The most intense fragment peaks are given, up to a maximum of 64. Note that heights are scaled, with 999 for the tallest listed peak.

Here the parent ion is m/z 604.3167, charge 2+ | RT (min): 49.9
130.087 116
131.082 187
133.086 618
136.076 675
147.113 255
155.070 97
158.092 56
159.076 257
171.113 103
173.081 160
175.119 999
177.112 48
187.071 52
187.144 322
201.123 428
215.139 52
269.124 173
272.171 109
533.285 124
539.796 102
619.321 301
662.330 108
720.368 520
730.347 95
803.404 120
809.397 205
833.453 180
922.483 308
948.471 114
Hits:
1. ERLFEQVMR (99%)
Formula: C52H86N16O15S; Precursor mass error: +0.8 ppm; Bonds covered: 7 of 8; Residues the ladder does not order: V7-M8
Fragment assignments:
y1-NH3: 158.092
y1: 175.119
b2-NH3: 269.124
y4: 533.285
y8++: 539.796
y5: 662.330
b6: 803.404
y6: 809.397
y7: 922.483

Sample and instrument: Taxon: Homo sapiens. Experimental condition: material: archaeological dental calculus. Protease: trypsin. Tandem mass spectra were obtained on Q Exactive.